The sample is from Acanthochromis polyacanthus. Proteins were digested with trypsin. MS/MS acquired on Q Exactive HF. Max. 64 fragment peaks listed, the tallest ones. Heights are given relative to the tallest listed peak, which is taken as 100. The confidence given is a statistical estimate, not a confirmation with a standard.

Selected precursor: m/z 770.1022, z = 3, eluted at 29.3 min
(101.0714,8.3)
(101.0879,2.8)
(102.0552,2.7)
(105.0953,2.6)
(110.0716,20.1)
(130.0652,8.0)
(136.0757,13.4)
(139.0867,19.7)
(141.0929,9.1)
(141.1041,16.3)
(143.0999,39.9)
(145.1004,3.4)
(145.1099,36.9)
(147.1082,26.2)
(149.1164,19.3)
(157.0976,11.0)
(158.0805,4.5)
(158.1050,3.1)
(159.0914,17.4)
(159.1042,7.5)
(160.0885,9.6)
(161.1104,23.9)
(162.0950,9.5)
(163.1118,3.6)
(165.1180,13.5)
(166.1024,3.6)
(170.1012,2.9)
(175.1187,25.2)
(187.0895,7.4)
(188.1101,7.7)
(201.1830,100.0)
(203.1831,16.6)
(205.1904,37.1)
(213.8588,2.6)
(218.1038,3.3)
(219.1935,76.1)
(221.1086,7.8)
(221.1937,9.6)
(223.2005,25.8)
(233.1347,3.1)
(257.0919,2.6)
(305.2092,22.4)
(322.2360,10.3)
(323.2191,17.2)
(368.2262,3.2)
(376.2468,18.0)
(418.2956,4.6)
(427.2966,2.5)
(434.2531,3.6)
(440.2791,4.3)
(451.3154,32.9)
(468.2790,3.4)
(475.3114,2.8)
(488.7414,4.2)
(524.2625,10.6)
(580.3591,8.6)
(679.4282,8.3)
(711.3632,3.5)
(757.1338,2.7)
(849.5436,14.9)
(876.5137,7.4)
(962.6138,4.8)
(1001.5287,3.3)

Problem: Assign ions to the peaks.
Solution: 451.3154 y1, 110.0716 imm. H, 159.0914 imm. W, 849.5436 y5, 136.0757 imm. Y, 524.2625 b7²⁺, 580.3591 y2, 679.4282 y3, 101.0714 imm. Q, 962.6138 y6, 440.2791 a1, 488.7414 b6²⁺, 711.3632 b4, 468.2790 b1, 102.0552 imm. E

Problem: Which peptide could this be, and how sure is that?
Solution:
1. [iTRAQ8plex]-YGEGHQAWIIGIVEK[iTRAQ8plex] (99%)

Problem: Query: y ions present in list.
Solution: y1, y2, y3, y5 and y6.

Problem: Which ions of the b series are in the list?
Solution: b1, b4, b6 and b7.

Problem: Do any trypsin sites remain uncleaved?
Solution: No missed cleavages.

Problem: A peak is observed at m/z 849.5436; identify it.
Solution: The peak at m/z 849.5436 is the ion y5, which here means the last 5 residues (GIVEK), charge 1+.